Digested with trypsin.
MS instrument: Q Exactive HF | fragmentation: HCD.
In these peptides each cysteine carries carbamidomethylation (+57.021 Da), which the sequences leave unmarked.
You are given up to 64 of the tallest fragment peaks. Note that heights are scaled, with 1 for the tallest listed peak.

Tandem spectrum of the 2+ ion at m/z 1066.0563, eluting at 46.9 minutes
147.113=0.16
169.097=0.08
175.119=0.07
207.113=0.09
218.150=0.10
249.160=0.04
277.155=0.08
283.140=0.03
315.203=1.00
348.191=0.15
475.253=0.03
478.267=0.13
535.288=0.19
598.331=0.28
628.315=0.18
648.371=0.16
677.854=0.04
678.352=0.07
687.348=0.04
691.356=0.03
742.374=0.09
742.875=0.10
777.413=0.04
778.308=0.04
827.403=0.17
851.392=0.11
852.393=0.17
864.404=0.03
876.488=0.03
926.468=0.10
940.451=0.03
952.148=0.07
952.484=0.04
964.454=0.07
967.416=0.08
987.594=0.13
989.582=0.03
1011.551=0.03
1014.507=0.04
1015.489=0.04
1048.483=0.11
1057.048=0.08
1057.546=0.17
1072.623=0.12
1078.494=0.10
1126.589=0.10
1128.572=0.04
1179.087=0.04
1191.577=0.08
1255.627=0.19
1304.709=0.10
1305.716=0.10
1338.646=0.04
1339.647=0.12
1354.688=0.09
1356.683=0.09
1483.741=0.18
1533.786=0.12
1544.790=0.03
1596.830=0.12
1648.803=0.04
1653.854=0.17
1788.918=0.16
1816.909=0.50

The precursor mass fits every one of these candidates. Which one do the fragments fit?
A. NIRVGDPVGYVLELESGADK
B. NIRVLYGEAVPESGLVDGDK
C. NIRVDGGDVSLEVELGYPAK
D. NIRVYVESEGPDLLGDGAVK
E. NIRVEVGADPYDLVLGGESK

It is C, NIRVDGGDVSLEVELGYPAK.

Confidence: 99%
Assignments:
147.113,y1
218.150,y2
315.203,y3
478.267,y4
535.288,y5
648.371,y6
777.413,y7
876.488,y8
1304.709,y12
1533.786,y15
1648.803,y16
952.484,y18++
598.331,b5
827.403,b8
926.468,b9
1126.589,b11
1255.627,b12
628.315,b12++
1354.688,b13
677.854,b13++
1483.741,b14
742.374,b14++
1596.830,b15
1653.854,b16
1816.909,b17
1788.918,a17
1057.048,precursor-H2O++
1057.546,precursor-NH3++
169.097,internal PA
678.352,b13++ isotope
742.875,b14++ isotope
1305.716,y12 isotope